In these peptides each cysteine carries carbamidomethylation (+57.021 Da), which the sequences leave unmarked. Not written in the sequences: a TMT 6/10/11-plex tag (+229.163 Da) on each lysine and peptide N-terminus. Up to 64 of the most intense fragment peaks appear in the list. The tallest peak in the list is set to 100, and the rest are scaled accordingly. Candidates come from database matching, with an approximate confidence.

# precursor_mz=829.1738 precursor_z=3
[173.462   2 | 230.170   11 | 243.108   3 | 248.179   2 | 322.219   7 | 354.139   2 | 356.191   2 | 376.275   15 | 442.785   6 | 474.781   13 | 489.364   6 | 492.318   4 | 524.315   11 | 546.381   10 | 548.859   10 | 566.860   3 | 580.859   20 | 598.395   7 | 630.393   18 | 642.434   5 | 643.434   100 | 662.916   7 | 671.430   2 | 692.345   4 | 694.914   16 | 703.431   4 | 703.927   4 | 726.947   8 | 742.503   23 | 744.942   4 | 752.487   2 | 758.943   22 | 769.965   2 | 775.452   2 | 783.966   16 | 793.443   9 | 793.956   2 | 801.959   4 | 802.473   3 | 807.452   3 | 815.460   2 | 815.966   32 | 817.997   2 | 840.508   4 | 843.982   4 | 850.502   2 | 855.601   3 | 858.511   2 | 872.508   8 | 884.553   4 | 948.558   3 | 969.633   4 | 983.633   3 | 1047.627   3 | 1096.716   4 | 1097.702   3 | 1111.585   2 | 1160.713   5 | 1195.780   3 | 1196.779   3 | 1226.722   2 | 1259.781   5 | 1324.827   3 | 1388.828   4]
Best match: KM(+15.99)VDVLVEQNIVPGIK (0.99)
Elemental formula: C104[13C]12H200N23[15N]3O30S
Theoretical neutral mass: 2484.4958 Da
Error: +1.5 ppm
Order taken from the database: K1-D4
Annotation: 376.275 (y_1) | 489.364 (y_2) | 546.381 (y_3) | 643.434 (y_4) | 322.219 (y_4++) | 742.503 (y_5) | 969.633 (y_7) | 1226.722 (y_9) | 948.558 (b_4) | 474.781 (b_4++) | 1047.627 (b_5) | 524.315 (b_5++) | 1160.713 (b_6) | 580.859 (b_6++) | 1259.781 (b_7) | 630.393 (b_7++) | 1388.828 (b_8) | 694.914 (b_8++) | 758.943 (b_9++) | 815.966 (b_10++) | 872.508 (b_11++) | 817.997 (y_13-H2O++) | 983.633 (b_5-CH4SO) | 1096.716 (b_6-CH4SO) | 1195.780 (b_7-CH4SO) | 1324.827 (b_8-CH4SO) | 807.452 (b_10-NH3++) | 243.108 (internal QN) | 356.191 (internal QNI) | 230.170 (cleaved tag) | 1196.779 (b_7-CH4SO isotope)

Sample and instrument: Sampled organism(s): Arabidopsis thaliana. Conditions of this sample: material: seedling. Digest: trypsin. The peptide ions were fragmented by HCD; the mass spectrometer was Q Exactive.